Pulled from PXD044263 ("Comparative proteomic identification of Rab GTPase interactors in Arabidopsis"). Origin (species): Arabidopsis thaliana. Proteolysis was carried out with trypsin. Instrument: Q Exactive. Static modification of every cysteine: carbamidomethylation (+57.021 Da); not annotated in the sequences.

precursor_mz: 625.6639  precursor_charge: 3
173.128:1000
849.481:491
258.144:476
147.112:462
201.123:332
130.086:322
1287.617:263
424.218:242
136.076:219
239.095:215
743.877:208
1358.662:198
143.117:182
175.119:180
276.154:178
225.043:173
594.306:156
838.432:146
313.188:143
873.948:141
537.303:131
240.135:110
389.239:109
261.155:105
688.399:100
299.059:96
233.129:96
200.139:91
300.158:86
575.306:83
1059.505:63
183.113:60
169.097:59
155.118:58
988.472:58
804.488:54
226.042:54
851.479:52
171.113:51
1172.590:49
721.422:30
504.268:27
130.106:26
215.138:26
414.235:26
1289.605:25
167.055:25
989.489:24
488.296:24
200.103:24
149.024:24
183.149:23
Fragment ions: 147.112 [y1 +K]; 276.154 [y2 +E]; 389.239 [y3 +L]; 504.268 [y4 +D]; 575.306 [y5 +A]; 688.399 [y6 +L]; 838.432 [y16 2+]; 873.948 [y17 2+ +A]; 200.139 [b2 +KA]; 594.306 [b12 2+]; 743.877 [b15 2+ +LAD]; 130.086 [y1-NH3]; 258.144 [y2-H2O]; 183.113 [b2-NH3]; 300.158 [int. LAD]
Putative peptide: KASSGSADRDVILADLEK
Probability correct: 90%
Modified residues: none | Chemical formula: C78H135N23O30 | Calculated monoisotopic mass: 1873.9745 Da | Precursor mass error: -2.5 ppm | Bonds covered: 8 of 17 | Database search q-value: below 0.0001 | Source protein: Remorin (DBP, O80837) | Organism: Arabidopsis thaliana | Measured neutral mass: 1873.970 Da | Residues whose order the peaks leave open: S3-I12